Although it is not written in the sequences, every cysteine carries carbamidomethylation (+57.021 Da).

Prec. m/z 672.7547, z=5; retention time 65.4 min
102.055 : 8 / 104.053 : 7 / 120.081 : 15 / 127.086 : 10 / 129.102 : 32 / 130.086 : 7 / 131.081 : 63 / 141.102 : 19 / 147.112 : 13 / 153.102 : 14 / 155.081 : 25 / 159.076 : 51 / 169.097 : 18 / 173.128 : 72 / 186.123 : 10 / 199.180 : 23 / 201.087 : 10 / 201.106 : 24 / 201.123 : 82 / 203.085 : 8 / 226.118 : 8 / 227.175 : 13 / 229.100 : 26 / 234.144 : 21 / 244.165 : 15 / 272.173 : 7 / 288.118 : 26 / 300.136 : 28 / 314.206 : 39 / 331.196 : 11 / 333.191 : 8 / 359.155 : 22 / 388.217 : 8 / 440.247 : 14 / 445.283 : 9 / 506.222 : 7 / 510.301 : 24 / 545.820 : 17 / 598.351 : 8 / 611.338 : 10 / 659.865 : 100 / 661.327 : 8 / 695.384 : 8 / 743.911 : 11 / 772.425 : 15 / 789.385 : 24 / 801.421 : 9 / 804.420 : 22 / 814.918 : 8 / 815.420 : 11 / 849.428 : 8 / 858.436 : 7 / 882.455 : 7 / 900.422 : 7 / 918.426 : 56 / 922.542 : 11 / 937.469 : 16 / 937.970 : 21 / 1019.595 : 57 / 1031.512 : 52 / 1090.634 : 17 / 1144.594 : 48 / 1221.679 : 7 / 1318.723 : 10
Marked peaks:
E immonium 102.055
M immonium 104.053
F immonium 120.081
int. PG-CO 127.086
y1-H2O 129.102
y1-NH3 130.086
a2 131.081
int. PA-CO 141.102
y1 147.112
int. PG 155.081
b2 159.076
int. PA 169.097
int. LS-CO 173.128
int. GK 186.123
int. AE 201.087
int. PM-CO 201.106
int. LS 201.123
int. MA 203.085
int. GPA 226.118
int. PM 229.100
y2 234.144
b3 288.118
int. APM 300.136
int. FGK 333.191
b4 359.155
y13+++ 440.247
b5 506.222
y10++ 510.301
y11++ 545.820
y6 598.351
y12++ 611.338
y13++ 659.865
y14++ 695.384
y15++ 743.911
y16++ 772.425
b8 804.420
b16++ 814.918
b16++ isotope 815.420
b17-H2O++ 849.428
b17++ 858.436
y9 922.542
b19++ 937.469
b19++ isotope 937.970
y10 1019.595
y11 1090.634
y12 1221.679
y13 1318.723
Top candidate: SAEAFGKIVAERPGTNSTGPAPMAPPRAPGPLSK, very high
Mods: none
Calculated mass: 3358.7456 Da
Bond coverage: 18 of 33
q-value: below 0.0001
Source protein: Transcription intermediary factor 1-beta (TRIM28, Q13263)
Protein positions: 401-434
Organism: Homo sapiens
Residues the ladder does not order: S1-A2, G6-I8, V9-N16, P26-A28, P29-L32

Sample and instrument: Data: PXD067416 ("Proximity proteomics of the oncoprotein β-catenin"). Source species: Homo sapiens. Sample details: strain: HEK293T; material: cells, streptavidin pull-down of biotinylated proteins; treatment: biotin; dose: 500 µM biotin; time: 3 h biotin labelling; medium: DMEM with 10% fetal bovine serum. The digesting enzyme was trypsin. Spectra were acquired by HCD fragmentation; the instrument was LTQ Orbitrap Velos.